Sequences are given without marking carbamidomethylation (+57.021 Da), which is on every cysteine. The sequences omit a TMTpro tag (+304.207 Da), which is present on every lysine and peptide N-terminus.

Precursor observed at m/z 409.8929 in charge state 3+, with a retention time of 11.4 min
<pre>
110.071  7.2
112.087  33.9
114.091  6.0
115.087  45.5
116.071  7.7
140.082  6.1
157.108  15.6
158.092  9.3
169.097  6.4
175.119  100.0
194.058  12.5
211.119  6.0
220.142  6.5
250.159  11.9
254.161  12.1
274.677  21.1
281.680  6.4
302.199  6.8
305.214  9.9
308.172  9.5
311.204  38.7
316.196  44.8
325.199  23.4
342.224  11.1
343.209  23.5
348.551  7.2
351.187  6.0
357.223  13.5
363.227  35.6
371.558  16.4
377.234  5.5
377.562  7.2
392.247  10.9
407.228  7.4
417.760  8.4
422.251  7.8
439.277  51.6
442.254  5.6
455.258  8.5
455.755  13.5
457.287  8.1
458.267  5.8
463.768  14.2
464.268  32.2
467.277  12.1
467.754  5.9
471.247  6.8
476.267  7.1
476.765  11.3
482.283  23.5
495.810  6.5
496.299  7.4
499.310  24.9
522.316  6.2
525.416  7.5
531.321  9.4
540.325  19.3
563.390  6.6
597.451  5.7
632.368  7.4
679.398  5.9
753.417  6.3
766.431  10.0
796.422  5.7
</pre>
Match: SRT(+79.97)PARR
Probability: 50%
Other possibilities: SRT(+79.97)RPAR 10%
Different peptides fit this precursor.
Observed mass: 1226.657 Da
Ion assignments, assuming the first: 175.12 [y1], 316.20 [b3-H3PO4 2+], 112.09 [imm(R-NH3)], 499.31 [y4], 482.28 [y4-NH3], 325.20 [PAR internal], 274.68 [b2 2+], 157.11 [y1-H2O], 250.16 [y4 2+], 392.25 [b1], 305.21 [whole tag], 531.32 [b2-NH3], 158.09 [y1-NH3], 377.23 [p-H3PO4 3+]

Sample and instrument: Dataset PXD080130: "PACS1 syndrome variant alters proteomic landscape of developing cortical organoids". In terms of species, the sample is from Homo sapiens. Digestion enzyme: trypsin. How were the spectra acquired? On Orbitrap Fusion Lumos, using HCD.